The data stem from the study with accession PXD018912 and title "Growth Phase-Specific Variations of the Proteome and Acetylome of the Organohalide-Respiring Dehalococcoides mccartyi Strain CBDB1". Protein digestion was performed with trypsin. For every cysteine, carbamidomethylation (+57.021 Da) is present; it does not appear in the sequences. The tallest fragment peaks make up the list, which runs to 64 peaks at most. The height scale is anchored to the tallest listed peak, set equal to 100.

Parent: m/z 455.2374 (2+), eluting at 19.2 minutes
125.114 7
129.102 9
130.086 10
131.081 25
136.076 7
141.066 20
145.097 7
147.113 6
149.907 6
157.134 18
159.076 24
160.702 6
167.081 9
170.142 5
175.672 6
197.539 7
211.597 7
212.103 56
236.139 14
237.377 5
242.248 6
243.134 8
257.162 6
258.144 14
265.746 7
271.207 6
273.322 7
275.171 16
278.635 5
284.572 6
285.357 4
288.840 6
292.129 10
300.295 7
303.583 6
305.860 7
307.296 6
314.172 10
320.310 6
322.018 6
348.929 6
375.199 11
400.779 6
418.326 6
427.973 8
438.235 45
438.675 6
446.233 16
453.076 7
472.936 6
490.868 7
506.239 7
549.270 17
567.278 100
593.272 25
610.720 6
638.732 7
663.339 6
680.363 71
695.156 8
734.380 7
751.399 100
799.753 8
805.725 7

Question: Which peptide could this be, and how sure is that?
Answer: GTAIEYQK
Chance of being right: 99%

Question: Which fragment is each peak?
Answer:
y1-H2O	129.10
y1-NH3	130.09
a2	131.08
imm. Y	136.08
b2-H2O	141.07
y1	147.11
b2	159.08
b3-H2O	212.10
int. IE	243.13
y2-H2O	257.16
y2-NH3	258.14
y2	275.17
int. YQ	292.13
int. AIE	314.17
y3	438.24
p-H2O++	446.23
y4-H2O	549.27
y4	567.28
y5-NH3	663.34
y5	680.36
y6	751.40